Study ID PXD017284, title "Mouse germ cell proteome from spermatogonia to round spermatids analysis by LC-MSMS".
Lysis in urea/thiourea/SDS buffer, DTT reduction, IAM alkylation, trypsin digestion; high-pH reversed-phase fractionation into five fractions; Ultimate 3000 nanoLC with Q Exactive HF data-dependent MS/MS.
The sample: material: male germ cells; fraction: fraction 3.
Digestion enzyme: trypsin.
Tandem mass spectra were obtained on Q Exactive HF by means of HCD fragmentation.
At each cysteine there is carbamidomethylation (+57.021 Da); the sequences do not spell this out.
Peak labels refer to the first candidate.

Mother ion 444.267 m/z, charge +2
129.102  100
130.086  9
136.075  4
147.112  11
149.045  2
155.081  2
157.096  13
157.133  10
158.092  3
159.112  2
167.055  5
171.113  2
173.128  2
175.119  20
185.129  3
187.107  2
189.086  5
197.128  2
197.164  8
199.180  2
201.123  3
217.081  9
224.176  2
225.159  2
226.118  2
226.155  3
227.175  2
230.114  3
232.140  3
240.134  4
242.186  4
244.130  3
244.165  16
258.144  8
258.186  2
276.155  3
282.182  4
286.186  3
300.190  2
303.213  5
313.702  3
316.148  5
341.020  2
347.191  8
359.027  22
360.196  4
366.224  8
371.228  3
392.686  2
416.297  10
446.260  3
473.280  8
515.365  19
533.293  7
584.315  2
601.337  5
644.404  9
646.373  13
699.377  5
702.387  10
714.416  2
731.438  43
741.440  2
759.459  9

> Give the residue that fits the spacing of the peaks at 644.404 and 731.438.
Difference 87.034, in line with serine (S) (residue mass 87.032).

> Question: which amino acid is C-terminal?
R, that is, arginine.

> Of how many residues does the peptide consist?
The peptide is 8 residues long.

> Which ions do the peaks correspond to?
175.119: y1 +R
303.213: y2 +K
416.297: y3 +L
515.365: y4 +V
258.186: y4 2+
644.404: y5 +E
731.438: y6 +S
366.224: y6 2+
157.096: b2 +GV
244.130: b3 +S
158.092: y1-NH3
286.186: y2-NH3
313.702: y5-H2O 2+
714.416: y6-NH3
226.118: b3-H2O
129.102: a2
159.112: internal VS-CO
187.107: internal VS
189.086: internal SE-CO
217.081: internal SE
316.148: internal VSE

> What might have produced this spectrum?
GVSEVLKR
Confidence in the match: 99%
Another precursor seems to contribute: KLLSVAEK (2+, m/z 444.28): y1 147.112, b2 242.186, y2 276.155, y3 347.191, y4 446.260, y5 533.293, y6 646.373, y7 759.459